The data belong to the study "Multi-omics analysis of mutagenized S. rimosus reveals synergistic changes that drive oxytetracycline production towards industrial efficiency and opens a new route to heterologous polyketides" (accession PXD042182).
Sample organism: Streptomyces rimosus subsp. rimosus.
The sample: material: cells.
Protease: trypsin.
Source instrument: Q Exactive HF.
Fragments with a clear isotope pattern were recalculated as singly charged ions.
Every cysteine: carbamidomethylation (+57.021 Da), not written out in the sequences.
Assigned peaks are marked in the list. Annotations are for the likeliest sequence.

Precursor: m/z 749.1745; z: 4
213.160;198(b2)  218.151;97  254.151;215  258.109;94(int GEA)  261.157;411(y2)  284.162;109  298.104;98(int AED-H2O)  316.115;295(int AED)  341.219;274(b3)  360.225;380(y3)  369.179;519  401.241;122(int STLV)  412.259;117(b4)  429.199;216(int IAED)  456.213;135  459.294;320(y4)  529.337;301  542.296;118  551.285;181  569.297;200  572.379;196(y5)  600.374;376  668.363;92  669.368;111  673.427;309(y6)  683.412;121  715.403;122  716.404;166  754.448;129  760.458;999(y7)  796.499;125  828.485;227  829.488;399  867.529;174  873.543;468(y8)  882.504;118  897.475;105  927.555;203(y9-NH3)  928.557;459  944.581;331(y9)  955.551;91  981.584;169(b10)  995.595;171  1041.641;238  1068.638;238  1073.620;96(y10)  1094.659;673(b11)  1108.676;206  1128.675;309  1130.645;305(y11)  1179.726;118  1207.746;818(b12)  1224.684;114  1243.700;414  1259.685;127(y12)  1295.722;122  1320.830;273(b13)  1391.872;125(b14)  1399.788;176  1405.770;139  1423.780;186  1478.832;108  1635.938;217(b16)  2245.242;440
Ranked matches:
1) VIQAGSSKPLLIIAEDVEGEALSTLVVNK, almost certain
Calculated monoisotopic mass: 2992.6696 Da
Explained intensity: 51%
Backbone bonds with an ion: 20 of 28
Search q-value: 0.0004
Species: Streptomyces rimosus
Measured neutral mass: 2992.669 Da